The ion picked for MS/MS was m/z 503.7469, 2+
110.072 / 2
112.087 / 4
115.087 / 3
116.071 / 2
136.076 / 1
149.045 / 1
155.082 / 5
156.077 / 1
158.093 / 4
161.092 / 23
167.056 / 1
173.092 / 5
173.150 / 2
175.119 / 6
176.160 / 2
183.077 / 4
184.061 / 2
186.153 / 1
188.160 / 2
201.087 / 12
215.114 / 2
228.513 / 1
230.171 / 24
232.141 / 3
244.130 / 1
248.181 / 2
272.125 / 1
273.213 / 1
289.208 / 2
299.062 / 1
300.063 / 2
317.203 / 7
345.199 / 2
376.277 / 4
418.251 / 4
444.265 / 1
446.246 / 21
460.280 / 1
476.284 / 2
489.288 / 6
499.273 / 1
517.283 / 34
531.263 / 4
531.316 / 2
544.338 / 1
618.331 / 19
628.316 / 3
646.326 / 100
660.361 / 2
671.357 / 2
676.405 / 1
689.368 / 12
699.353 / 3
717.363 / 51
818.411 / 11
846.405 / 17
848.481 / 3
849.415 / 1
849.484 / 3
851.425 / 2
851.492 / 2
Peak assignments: 161.092 [y2], 317.203 [b1], 446.246 [b2], 517.283 [b3], 646.326 [b4], 717.363 [b5], 846.405 [b6], 272.125 [y3-H2O], 499.273 [b3-H2O], 628.316 [b4-H2O], 699.353 [b5-H2O], 289.208 [a1], 418.251 [a2], 489.288 [a3], 618.331 [a4], 689.368 [a5], 818.411 [a6], 173.092 [internal EA-CO], 183.077 [internal EA-H2O], 201.087 [internal EA], 230.171 [tag ion]
Assignment: [TMT6plex]-SEAEAEAA [99%]
Mods: a TMT 6/10/11-plex tag on the N-terminus; Formula: C38[13C]4H68N9[15N]O18; Precursor error: -2.5 ppm; Protein match: Aspartate--tRNA ligase, cytoplasmic (DPS1, P04802); Position in protein: 214-221; Species: Saccharomyces cerevisiae; Precursor neutral mass: 1005.479 Da; Cleavage: one end was not made by the enzyme; Stretches of unproven order: none

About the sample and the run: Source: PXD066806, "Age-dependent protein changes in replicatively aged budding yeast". Sampled organism(s): Saccharomyces cerevisiae. The study asks which nuclear proteins change in abundance in the earliest stages of replicative aging in budding yeast. Nuclei from young daughter cells (about 0-2 generations) and moderately aged mother cells (about 6-7 generations) from mini-chemostat aging devices were compared by TMT proteomics, with 5 biological replicates per group multiplexed together. Conditions of this sample: strain: BY4743 (diploid); material: isolated nuclei. Digestion was done with trypsin. Instrument = Q Exactive.